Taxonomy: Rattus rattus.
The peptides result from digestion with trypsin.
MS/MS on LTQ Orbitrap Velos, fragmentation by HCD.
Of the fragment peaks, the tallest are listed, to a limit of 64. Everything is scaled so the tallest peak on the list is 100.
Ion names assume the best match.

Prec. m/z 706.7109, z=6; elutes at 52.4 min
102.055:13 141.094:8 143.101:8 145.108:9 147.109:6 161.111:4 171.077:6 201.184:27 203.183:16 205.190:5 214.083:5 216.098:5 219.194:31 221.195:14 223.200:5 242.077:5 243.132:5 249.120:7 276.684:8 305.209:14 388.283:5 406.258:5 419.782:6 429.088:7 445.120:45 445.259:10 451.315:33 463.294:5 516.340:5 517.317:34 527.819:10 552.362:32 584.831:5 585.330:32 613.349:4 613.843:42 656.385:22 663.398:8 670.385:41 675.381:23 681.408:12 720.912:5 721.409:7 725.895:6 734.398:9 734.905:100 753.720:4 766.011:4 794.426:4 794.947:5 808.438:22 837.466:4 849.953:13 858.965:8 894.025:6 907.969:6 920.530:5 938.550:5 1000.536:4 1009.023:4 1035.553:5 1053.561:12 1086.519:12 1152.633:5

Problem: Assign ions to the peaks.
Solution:
mz,ion
451.315,y1 +K[+304.2054]
552.362,y2 +T
276.684,y2++
681.408,y3 +E
938.550,y6 +GSL
406.258,b1 +[+304.2054]-T
419.782,b2++ +K[+304.2054]
463.294,b3++ +S
527.819,b4++ +E
585.330,b5++ +N[+0.9840]
613.843,b6++ +G
670.385,b7++ +L
734.905,b8++ +E
808.438,b9++ +F
858.965,b10++ +T
663.398,y3-H2O
920.530,y6-H2O
1035.553,y7-NH3
1152.633,b5-NH3
725.895,b8-H2O++
849.953,b10-H2O++
1009.023,b14-H2O++
216.098,int. NT
243.132,int. LE
249.120,int. FT
102.055,immonium E
305.209,tag ion

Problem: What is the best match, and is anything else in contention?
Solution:
#1 [+304.2054]-TK[+304.2054]SEN[+0.9840]GLEFTSSGSANTETTK[+304.2054]VNGSLETK[+304.2054]	highly likely, 90%

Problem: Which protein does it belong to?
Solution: Non-selective voltage-gated ion channel VDAC1 (Vdac1, Q9Z2L0, Rattus norvegicus), residues 33 to 61.

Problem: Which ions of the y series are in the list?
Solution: y1, y2, y3 and y6.